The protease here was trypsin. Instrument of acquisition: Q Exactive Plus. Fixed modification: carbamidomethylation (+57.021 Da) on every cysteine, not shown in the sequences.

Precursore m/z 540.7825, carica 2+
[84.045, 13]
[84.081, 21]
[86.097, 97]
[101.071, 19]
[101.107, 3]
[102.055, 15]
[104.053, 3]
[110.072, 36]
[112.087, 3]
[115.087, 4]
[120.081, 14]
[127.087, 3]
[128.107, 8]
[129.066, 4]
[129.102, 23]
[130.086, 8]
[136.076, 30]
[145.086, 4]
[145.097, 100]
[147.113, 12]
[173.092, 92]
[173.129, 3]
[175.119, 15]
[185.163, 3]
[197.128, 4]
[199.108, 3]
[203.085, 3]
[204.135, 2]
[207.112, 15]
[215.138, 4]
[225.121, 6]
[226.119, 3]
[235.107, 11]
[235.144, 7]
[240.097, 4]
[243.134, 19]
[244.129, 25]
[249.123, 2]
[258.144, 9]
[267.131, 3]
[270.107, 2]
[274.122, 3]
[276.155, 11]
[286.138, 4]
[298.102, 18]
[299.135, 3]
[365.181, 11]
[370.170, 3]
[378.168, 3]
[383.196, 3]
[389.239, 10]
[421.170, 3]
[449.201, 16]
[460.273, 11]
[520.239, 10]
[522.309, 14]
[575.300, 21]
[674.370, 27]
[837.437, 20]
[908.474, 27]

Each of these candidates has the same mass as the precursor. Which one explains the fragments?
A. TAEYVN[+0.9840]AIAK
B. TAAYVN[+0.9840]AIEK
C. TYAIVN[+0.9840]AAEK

B
Matched b and y ions by option: 3 for A, 10 for B and 3 for C.

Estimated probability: 0.99
Annotation:
- 147.113: y_1
- 276.155: y_2
- 389.239: y_3
- 460.273: y_4
- 575.300: y_5
- 674.370: y_6
- 837.437: y_7
- 908.474: y_8
- 173.092: b_2
- 244.129: b_3
- 129.102: y_1-18
- 130.086: y_1-17
- 258.144: y_2-18
- 226.119: b_3-18
- 145.097: a_2
- 207.112: internal AY-28
- 215.138: internal IE-28
- 225.121: internal IE-18
- 235.107: internal AY
- 243.134: internal IE
- 286.138: internal VN[+0.9840]A
- 378.168: internal YVN[+0.9840]
- 449.201: internal AYVN[+0.9840]
- 84.045: imm E-18
- 84.081: imm K-17
- 86.097: imm L/I
- 101.107: imm K
- 102.055: imm E
- 136.076: imm Y